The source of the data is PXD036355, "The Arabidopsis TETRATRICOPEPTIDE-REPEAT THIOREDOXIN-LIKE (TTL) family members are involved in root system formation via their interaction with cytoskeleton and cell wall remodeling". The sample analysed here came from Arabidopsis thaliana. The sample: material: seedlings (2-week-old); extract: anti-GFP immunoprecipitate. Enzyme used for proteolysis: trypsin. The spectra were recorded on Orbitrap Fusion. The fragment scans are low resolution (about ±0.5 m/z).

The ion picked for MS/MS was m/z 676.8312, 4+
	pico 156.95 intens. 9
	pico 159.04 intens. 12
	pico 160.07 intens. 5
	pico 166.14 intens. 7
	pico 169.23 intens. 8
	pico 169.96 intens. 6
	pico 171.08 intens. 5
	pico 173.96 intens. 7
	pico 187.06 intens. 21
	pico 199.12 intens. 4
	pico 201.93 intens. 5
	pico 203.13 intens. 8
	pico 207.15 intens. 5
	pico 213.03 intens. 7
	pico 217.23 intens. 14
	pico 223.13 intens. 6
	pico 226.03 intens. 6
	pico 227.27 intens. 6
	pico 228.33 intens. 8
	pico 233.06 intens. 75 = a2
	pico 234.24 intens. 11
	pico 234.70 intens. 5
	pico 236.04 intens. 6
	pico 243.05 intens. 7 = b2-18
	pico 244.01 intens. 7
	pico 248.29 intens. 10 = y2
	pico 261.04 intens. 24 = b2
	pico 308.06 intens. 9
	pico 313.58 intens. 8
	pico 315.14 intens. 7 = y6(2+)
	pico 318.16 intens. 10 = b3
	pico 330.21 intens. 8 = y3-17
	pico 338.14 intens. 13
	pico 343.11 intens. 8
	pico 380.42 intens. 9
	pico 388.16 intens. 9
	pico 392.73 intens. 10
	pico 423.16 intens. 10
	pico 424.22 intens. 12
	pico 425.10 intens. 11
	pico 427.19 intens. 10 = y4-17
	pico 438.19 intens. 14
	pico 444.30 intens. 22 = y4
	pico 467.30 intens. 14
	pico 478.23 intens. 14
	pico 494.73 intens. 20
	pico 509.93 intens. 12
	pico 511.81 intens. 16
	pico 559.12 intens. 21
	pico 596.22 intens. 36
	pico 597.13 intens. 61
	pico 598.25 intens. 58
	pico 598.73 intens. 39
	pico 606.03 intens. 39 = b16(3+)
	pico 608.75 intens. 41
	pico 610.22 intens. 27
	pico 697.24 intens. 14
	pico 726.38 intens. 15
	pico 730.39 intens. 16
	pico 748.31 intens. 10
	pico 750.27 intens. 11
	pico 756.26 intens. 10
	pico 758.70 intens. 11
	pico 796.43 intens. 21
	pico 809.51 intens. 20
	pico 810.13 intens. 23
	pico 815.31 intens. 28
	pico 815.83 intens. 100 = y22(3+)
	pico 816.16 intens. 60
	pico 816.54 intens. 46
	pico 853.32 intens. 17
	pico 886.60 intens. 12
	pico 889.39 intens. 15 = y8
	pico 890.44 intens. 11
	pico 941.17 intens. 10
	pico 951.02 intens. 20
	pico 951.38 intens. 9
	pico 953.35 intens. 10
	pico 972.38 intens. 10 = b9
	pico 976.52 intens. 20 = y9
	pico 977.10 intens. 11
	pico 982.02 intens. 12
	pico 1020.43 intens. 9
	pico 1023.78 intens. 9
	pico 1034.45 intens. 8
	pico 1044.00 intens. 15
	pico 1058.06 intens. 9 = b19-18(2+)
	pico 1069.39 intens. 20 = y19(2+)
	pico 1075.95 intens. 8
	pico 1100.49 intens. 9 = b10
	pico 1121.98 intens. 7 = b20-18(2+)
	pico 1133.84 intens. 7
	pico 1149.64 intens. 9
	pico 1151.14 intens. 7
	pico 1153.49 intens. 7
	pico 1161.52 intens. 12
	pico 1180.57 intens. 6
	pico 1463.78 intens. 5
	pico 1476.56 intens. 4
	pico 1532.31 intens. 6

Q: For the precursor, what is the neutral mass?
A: 2703.296 Da, obtained as 4 × (m/z − 1.00728).

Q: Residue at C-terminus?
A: Lysine, written K.

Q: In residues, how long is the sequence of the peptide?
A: It has 24 residues.

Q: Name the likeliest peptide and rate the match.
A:
#1 FLGSYDSSDKEKEELSEMGKPVTK | 99%

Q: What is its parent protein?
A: PWWP domain-containing protein 3 (PDP3, Q9FNE4), residues 671 to 694; number of other genes with the same peptide: 4.